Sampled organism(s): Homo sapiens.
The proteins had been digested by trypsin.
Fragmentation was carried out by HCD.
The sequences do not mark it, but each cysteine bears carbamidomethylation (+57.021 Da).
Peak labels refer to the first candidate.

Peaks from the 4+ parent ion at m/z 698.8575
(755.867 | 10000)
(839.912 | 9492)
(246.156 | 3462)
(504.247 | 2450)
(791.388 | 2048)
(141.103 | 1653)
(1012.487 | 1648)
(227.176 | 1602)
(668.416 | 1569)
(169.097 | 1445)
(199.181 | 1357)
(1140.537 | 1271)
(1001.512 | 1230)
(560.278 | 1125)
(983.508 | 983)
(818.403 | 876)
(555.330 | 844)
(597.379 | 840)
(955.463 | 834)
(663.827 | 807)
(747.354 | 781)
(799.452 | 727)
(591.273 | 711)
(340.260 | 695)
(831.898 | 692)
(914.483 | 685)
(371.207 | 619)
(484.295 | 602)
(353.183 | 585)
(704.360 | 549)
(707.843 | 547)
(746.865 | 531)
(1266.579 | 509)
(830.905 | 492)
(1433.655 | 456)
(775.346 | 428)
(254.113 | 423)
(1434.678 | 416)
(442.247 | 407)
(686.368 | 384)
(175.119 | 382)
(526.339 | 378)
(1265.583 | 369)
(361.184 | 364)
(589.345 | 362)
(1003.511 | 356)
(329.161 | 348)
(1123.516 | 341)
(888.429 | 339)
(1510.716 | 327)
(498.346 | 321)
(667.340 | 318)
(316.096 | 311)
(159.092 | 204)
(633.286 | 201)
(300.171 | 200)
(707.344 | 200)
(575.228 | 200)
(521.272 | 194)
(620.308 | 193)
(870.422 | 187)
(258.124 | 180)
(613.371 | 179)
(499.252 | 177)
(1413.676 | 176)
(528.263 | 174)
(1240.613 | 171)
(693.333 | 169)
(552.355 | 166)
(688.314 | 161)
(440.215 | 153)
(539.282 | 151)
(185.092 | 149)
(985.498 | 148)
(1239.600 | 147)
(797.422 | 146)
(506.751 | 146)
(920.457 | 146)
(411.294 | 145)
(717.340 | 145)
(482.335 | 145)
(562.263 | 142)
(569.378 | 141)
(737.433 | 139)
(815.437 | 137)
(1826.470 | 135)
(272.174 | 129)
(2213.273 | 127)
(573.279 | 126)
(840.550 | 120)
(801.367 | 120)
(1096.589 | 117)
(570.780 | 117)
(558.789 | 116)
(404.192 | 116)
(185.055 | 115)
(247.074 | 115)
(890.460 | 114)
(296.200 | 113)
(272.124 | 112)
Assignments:
| m/z | ion |
|---|---|
| 175.12 | y1 +R |
| 246.16 | y2 +A |
| 361.18 | y3 +D |
| 591.27 | y5 +TE |
| 704.36 | y6 +L |
| 818.40 | y7 +N |
| 955.46 | y8 +H |
| 1012.49 | y9 +G |
| 506.75 | y9++ |
| 1140.54 | y10 +Q |
| 570.78 | y10++ |
| 1239.60 | y11 +V |
| 620.31 | y11++ |
| 663.83 | y12++ +S |
| 1413.68 | y13 +S |
| 707.34 | y13++ |
| 1510.72 | y14 +P |
| 755.87 | y14++ |
| 504.25 | y14+++ |
| 791.39 | y15++ +A |
| 839.91 | y16++ +P |
| 560.28 | y16+++ |
| 227.18 | b2 +LI |
| 340.26 | b3 +I |
| 526.34 | b4 +W |
| 597.38 | b5 +A |
| 668.42 | b6 +A |
| 799.45 | b7 +M |
| 914.48 | b8 +D |
| 1001.51 | b9 +S |
| 801.37 | y7-NH3 |
| 1123.52 | y10-NH3 |
| 562.26 | y10-NH3++ |
| 746.87 | y14-H2O++ |
| 747.35 | y14-NH3++ |
| 830.91 | y16-H2O++ |
| 983.51 | b9-H2O |
| 1096.59 | b10-H2O |
| 199.18 | a2 |
| 498.35 | a4 |
| 569.38 | a5 |
| 141.10 | PA-CO internal |
| 169.10 | PA internal |
| 185.09 | PS internal |
| 247.07 | MD internal |
| 254.11 | PSS-H2O internal |
| 258.12 | WA internal |
| 272.12 | PSS internal |
| 272.17 | IW-CO internal |
| 300.17 | IW internal |
| 329.16 | WAA internal |
| 353.18 | PAPS internal |
| 371.21 | IWA internal |
| 440.22 | PAPSS internal |
| 442.25 | IWAA internal |
| 484.30 | IIWA internal |
| 499.25 | PSSVQ internal |
| 539.28 | PAPSSV internal |
| 159.09 | Imm-W |
| 1240.61 | y11 M+1 |
Candidates, best first:
- LIIWAAMDSIPAPSSVQGHNLTEDAR, confident
Elemental formula: C122H194N34O39S
Calculated monoisotopic mass: 2791.3963 Da
Precursor error: +1.6 ppm
Explained intensity: 85%
Bonds covered: 23 of 25
Stretches of unproven order: T22-E23